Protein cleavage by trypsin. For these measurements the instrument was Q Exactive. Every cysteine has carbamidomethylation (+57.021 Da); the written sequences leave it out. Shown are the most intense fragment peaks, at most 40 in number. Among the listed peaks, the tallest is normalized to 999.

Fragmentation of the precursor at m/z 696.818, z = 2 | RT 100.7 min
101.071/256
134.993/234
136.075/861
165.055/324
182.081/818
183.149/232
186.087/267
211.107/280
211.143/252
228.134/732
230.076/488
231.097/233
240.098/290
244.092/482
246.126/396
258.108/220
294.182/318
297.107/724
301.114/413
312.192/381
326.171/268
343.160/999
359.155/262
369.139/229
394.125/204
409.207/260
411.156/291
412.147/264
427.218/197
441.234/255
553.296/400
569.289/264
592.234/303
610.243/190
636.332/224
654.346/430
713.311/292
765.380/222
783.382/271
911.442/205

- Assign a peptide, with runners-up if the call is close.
  VQDPLTEQANDY 99%

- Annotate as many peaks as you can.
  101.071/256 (immonium Q)
134.993/234 (unknown)
136.075/861 (immonium Y)
165.055/324 (unknown)
182.081/818 (y1)
183.149/232 (int. PL-CO)
186.087/267 (int. AN)
211.107/280 (b2-NH3)
211.143/252 (int. PL)
228.134/732 (b2)
230.076/488 (int. ND)
231.097/233 (int. TE)
240.098/290 (int. EQ-H2O)
244.092/482 (int. QD)
246.126/396 (unknown)
258.108/220 (int. EQ)
294.182/318 (int. PLT-H2O)
297.107/724 (y2)
301.114/413 (int. AND)
312.192/381 (int. PLT)
326.171/268 (int. DPL)
343.160/999 (b3)
359.155/262 (int. TEQ)
369.139/229 (unknown)
394.125/204 (y3-NH3)
409.207/260 (unknown)
411.156/291 (y3)
412.147/264 (unknown)
427.218/197 (int. DPLT)
441.234/255 (int. PLTE)
553.296/400 (b5)
569.289/264 (int. PLTEQ)
592.234/303 (y5-H2O)
610.243/190 (y5)
636.332/224 (b6-H2O)
654.346/430 (b6)
713.311/292 (unknown)
765.380/222 (b7-H2O)
783.382/271 (b7)
911.442/205 (b8)

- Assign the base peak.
  The peak at m/z 343.160 is b3: the first 3 residues (VQD), charge 1+.

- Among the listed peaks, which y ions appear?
  y1, y2, y3 and y5.

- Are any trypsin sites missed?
  Missed sites: 0.

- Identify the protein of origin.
  Uncharacterized protein (C3747_258g29, A0A2V2VLX2, Trypanosoma cruzi), residues 177 to 188 (not unique: other genes encoding it, 1).